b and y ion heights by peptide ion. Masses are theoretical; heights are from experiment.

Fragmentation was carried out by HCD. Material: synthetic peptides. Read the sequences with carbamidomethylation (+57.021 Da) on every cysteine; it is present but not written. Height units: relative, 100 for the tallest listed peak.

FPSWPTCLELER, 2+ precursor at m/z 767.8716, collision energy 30
- 175.119 = 4 "y1"
- 245.128 = 10 "b2"
- 304.162 = 1 "y2"
- 332.160 = 12 "b3"
- 417.246 = 3 "y3"
- 509.255 = 11 "y8^2"
- 518.240 = 5 "b4"
- 546.288 = 2 "y4"
- 602.295 = 9 "y9^2"
- 659.372 = 2 "y5"
- 694.337 = 14 "y11^2"
- 819.403 = 4 "y6"
- 920.451 = 8 "y7"
- 1017.503 = 100 "y8"
- 1203.583 = 9 "y9"
- 1290.615 = 21 "y10"
- 1387.667 = 2 "y11"

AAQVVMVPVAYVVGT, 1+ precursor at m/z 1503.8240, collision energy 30
- 143.081 = 2 "b2"
- 271.140 = 28 "b3"
- 370.208 = 54 "b4"
- 469.277 = 69 "b5"
- 538.287 = 4 "y5"
- 600.317 = 100 "b6"
- 699.386 = 46 "b7"
- 796.439 = 4 "b8"
- 805.445 = 19 "y8"
- 904.514 = 3 "y9"
- 966.544 = 3 "b10"

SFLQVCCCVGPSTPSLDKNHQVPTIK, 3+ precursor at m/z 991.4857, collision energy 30
- 147.113 = 7 "y1"
- 235.108 = 85 "b2"
- 260.197 = 9 "y2"
- 348.192 = 37 "b3"
- 361.245 = 3 "y3"
- 458.297 = 100 "y4"
- 476.250 = 32 "b4"
- 575.319 = 17 "b5"
- 685.424 = 6 "y6"
- 735.349 = 2 "b6"
- 738.912 = 28 "y13^2"
- 789.436 = 6 "y14^2"
- 822.483 = 9 "y7"
- 881.478 = 21 "y16^2"
- 895.380 = 2 "b7"
- 909.989 = 46 "y17^2"
- 936.526 = 8 "y8"
- 959.523 = 12 "y18^2"
- 1039.539 = 12 "y19^2"
- 1064.621 = 11 "y9"
- 1119.554 = 15 "y20^2"
- 1179.648 = 6 "y10"
- 1199.569 = 26 "y21^2"
- 1249.103 = 15 "y22^2"
- 1313.133 = 2 "y23^2"
- 1476.817 = 18 "y13"
- 1577.865 = 3 "y14"

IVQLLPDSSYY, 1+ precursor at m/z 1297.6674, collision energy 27
- 213.160 = 5 "b2"
- 341.218 = 21 "b3"
- 345.145 = 2 "y2"
- 454.302 = 46 "b4"
- 519.209 = 2 "y4"
- 567.386 = 21 "b5"
- 731.288 = 100 "y6"
- 844.372 = 24 "y7"
- 866.498 = 3 "b8"
- 953.530 = 3 "b9"
- 957.456 = 3 "y8"
- 1116.594 = 3 "b10"

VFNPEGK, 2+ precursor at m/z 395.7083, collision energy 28
- 147.113 = 3 "y1"
- 204.134 = 21 "y2"
- 247.144 = 33 "b2"
- 333.177 = 7 "y3"
- 346.174 = 2 "y6^2"
- 361.187 = 5 "b3"
- 430.230 = 80 "y4"
- 544.273 = 100 "y5"
- 691.341 = 76 "y6"

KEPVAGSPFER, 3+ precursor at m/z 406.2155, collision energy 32
- 175.119 = 41 "y1"
- 226.119 = 3 "y3^2"
- 258.145 = 19 "b2"
- 263.155 = 4 "b5^2"
- 274.645 = 64 "y4^2"
- 304.162 = 18 "y2"
- 318.161 = 3 "y5^2"
- 355.198 = 7 "b3"
- 451.230 = 77 "y3"
- 454.266 = 38 "b4"
- 525.303 = 11 "b5"
- 548.283 = 100 "y4"
- 582.325 = 22 "b6"
- 635.315 = 7 "y5"
- 669.357 = 6 "b7"
- 692.336 = 19 "y6"
- 763.373 = 5 "y7"

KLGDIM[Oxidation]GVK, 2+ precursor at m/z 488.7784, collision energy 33
- 147.113 = 49 "y1"
- 242.186 = 13 "b2"
- 246.181 = 4 "y2"
- 303.203 = 20 "y3"
- 337.681 = 7 "b6^2"
- 414.235 = 7 "b4"
- 450.238 = 11 "y4"
- 527.319 = 9 "b5"
- 563.322 = 27 "y5"
- 674.354 = 4 "b6"
- 678.349 = 7 "y6"
- 731.376 = 11 "b7"
- 735.371 = 100 "y7"
- 830.444 = 11 "b8"
- 848.455 = 80 "y8"